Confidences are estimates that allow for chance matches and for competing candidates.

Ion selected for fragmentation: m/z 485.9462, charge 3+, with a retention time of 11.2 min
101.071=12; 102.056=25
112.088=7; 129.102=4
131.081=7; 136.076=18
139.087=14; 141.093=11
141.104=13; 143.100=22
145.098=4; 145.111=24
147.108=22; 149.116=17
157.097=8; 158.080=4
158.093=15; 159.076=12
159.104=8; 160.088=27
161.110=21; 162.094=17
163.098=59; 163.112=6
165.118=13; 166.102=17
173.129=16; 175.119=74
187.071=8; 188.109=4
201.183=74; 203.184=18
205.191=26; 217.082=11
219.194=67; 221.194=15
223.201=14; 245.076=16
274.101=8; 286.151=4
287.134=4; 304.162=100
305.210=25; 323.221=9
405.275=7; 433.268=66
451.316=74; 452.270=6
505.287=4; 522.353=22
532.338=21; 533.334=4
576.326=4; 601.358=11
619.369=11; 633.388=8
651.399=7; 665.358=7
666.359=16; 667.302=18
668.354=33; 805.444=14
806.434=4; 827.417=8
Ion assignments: {"y1+": 451.316, "y2+": 522.353, "y3+": 651.399, "b1+": 433.268, "b2+": 532.338, "b3+": 619.369, "y3-H2O+": 633.388, "b3-H2O+": 601.358, "a1+": 405.275, "immonium Q": 101.071, "immonium E": 102.056, "tag ion": 305.210}
Top hit: (itraq8)-QVSADEAK(itraq8) (99%)
PTMs: an iTRAQ 8-plex tag on the N-terminus and an iTRAQ 8-plex tag on K8
Formula: C48[13C]14H106N16[15N]2O21
Calculated monoisotopic mass: 1454.8190 Da
Neutral mass: 1454.817 Da
Residues whose order the peaks leave open: A4-D5

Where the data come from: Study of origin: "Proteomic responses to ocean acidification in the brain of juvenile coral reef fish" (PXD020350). Sample origin: Acanthochromis polyacanthus. Recorded for this sample: material: whole brain; time: juvenile, 5 weeks old; extract: protein, tryptic peptides, SCX fractionated; mixed channels: control and elevated CO2 (short-term, long-term, inter-generational) for sensitive and tolerant parental phenotypes. Peptides were generated by digestion with trypsin. These spectra were measured on Q Exactive HF.